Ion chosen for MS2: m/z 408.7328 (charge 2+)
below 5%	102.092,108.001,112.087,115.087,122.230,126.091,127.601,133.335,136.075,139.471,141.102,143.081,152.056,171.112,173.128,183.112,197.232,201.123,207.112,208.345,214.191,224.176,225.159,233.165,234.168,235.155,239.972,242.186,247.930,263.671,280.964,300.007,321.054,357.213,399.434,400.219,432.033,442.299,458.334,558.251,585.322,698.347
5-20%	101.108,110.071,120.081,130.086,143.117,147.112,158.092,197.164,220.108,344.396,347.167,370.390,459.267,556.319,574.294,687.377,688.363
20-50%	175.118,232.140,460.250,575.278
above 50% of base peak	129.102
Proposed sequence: KLDLN[+0.9840]GR (confidence 99%)
PTMs: deamidation on N5; Elemental formula: C34H61N11O12; Monoisotopic mass: 815.4501 Da; Matched intensity: 41%; Bonds covered: 6 of 6; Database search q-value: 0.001; Order not fixed by the main ion series: none
Peak identities:
| m/z | ion |
|---|---|
| 101.11 | a1 |
| 112.09 | imm(R-NH3) |
| 158.09 | y1-NH3 |
| 175.12 | y1 |
| 214.19 | a2 |
| 224.18 | b2-H2O |
| 225.16 | b2-NH3 |
| 232.14 | y2 |
| 242.19 | b2 |
| 347.17 | y3 |
| 357.21 | b3 |
| 400.22 | parent-NH3++ |
| 460.25 | y4 |
| 558.25 | y5-NH3 |
| 575.28 | y5 |
| 585.32 | b5 |
| 688.36 | y6 |

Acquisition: A multicistronic plasmid carrying several genes relevant to a synthetic cell, forming a partial minimal genome, was expressed in the recombinant PURE cell-free system. Sample details: material: cell-free expression reaction (PURE system); time: 16 h at 37 °C; extract: tryptic digest. The sample was digested using trypsin. Instrument = Q Exactive.